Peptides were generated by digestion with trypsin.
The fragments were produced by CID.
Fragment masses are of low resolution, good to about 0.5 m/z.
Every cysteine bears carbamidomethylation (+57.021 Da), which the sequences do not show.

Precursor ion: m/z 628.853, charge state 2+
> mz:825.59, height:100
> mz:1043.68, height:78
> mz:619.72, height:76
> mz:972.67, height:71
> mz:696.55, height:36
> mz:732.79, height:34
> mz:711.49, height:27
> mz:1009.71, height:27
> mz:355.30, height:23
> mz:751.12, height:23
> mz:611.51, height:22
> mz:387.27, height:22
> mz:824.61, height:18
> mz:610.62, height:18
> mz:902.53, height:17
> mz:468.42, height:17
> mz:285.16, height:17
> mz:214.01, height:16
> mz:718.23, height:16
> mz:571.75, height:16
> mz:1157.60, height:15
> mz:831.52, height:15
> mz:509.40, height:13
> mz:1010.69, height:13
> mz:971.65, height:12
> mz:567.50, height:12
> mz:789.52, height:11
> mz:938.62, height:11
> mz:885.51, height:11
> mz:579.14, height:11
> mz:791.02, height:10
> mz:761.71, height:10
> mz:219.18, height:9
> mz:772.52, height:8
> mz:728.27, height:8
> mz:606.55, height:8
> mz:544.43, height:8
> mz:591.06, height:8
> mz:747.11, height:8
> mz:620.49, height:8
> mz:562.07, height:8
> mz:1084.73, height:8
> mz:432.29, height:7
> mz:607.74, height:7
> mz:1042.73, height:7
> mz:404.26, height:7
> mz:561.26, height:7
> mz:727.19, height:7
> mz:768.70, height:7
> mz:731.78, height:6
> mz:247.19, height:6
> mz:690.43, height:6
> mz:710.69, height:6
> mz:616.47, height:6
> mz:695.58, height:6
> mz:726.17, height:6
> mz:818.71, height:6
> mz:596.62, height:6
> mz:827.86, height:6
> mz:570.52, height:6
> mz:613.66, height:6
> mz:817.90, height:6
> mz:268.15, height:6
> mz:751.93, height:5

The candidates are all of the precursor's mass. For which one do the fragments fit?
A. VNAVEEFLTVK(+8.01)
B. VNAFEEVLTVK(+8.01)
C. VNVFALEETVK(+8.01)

Final answer: B, VNAFEEVLTVK(+8.01).

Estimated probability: 0.99
Fragment annotation:
- 268.15: b3-17
- 285.16: b3
- 355.30: y3
- 404.26: a4
- 432.29: b4
- 468.42: y4
- 544.43: b5-17
- 561.26: b5
- 567.50: y5
- 619.72: p-18^2
- 690.43: b6
- 696.55: y6
- 772.52: b7-17
- 789.52: b7
- 825.59: y7
- 885.51: b8-17
- 902.53: b8
- 972.67: y8
- 1043.68: y9
- 1084.73: b10-18
- 1157.60: y10